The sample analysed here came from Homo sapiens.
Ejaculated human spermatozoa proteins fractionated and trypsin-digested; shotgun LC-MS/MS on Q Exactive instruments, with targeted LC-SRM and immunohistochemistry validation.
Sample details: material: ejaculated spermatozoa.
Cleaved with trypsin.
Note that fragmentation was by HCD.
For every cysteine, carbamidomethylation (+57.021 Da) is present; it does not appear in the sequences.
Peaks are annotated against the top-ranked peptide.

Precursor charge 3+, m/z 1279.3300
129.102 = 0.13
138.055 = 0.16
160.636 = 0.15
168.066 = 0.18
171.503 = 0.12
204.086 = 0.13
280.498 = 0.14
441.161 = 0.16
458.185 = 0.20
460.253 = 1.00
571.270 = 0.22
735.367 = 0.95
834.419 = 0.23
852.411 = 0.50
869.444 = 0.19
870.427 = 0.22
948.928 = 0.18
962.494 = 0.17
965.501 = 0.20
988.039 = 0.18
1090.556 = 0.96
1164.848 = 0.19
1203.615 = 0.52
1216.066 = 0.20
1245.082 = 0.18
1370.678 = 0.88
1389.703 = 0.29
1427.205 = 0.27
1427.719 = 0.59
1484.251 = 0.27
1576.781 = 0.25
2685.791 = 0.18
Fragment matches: y4 (460.253); y7 (735.367); y8 (834.419); y9 (962.494); y10 (1090.556); y11 (1203.615); y12 (1389.703); y23²⁺ (1370.678); y24²⁺ (1427.205); b4 (458.185); b5 (571.270); b8 (869.444); b4-NH3 (441.161); b8-NH3 (852.411); b9-NH3 (965.501)
Assignment: QAEEILNAILPPREWVEDTQLWIQQVSSTPSTR isolated at M+1 0.85; else something else 0.15
Molecular formula: C170H268N46O55 | Share of listed intensity explained: 66% | Source protein: Axonemal dynein light intermediate polypeptide 1 (DNALI1, O14645) | Order taken from the database: Q1-E4, L6-A8, P11-L21, S27-T29, P30-R33